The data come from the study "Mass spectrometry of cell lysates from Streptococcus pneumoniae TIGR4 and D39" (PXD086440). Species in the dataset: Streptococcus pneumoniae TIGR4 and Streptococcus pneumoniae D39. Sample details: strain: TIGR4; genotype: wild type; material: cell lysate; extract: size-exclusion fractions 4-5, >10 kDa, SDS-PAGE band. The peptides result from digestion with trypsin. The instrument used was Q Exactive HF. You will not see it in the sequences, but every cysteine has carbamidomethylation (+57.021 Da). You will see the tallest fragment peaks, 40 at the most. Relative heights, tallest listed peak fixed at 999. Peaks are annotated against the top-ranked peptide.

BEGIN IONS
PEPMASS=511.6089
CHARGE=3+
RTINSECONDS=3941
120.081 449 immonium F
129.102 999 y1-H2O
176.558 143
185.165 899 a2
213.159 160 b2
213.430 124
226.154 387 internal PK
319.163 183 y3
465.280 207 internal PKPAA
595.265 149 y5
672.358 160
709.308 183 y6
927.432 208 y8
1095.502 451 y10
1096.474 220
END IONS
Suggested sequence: VLPKPAAFNFEGDK
Conf.: probable
Calculated monoisotopic mass: 1531.8035 Da | Neutral mass: 1531.805 Da | Stretches of unproven order: V1-L2, P3-K4, P5-A6, A7-F8, F10-E11, G12-K14